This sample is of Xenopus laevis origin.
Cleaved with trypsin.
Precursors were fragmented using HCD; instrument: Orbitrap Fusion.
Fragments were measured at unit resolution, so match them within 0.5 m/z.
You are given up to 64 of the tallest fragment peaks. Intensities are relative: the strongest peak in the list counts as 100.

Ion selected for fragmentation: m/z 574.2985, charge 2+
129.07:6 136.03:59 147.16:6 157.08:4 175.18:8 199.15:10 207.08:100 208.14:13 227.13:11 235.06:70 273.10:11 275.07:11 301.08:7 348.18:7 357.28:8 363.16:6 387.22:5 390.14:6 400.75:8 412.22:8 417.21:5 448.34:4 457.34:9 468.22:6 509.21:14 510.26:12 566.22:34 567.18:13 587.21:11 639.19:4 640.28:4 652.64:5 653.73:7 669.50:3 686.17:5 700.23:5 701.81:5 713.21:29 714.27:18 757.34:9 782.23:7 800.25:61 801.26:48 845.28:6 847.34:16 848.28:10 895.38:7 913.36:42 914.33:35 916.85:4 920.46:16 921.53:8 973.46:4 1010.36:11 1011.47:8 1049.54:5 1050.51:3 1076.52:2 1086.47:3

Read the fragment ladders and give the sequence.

The precursor sits at m/z 574.2985 with charge 2+, so the neutral mass is 1146.582 Da.

y-ion series, C-terminus onward, starting at 19.018 (water plus a proton):
y1 147.16: +128.14 = K/Q
y? 275.07: +127.91 = possibly K/Q, or A + G (order not shown)
y? 412.22: +137.15 = H
y? 509.21: +96.99 = P
y? 566.22: +57.01 = G
y? 713.21: +146.99 = F
y? 800.25: +87.04 = S
y? 913.36: +113.11 = L/I
y? 1076.52: +163.16 = Y
Subtract the last y ion from the whole peptide (MH+): 71.07 = A

b series, N-terminal residue first, counted from a proton (1.007):
b? 235.06: +234.05 = an unread stretch
b? 348.18: +113.12 = L/I
b? 639.19: +291.01 = possibly K/Q + Y (order not shown)

Partial sequence: AYLSFGPH<127.91>(K/Q). Read L as L or I.

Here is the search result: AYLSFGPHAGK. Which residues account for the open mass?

127.91: AG, 128.059 by calculation
The whole peptide comes to 1146.582 Da, against 1146.582 measured.

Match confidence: near certain
Peak identities: y1-H2O = 129.07; imm(Y) = 136.03; y1 = 147.16; a2 = 207.08; b2 = 235.06; y3 = 275.07; b3 = 348.18; y7++ = 357.28; y8++ = 400.75; y4 = 412.22; b4-H2O = 417.21; y9++ = 457.34; y5 = 509.21; y6 = 566.22; y6 M+1 = 567.18; b6 = 639.19; y7 = 713.21; y8-H2O = 782.23; y8 = 800.25; y9-H2O = 895.38; y9 = 913.36; a10 = 973.46; y10 = 1076.52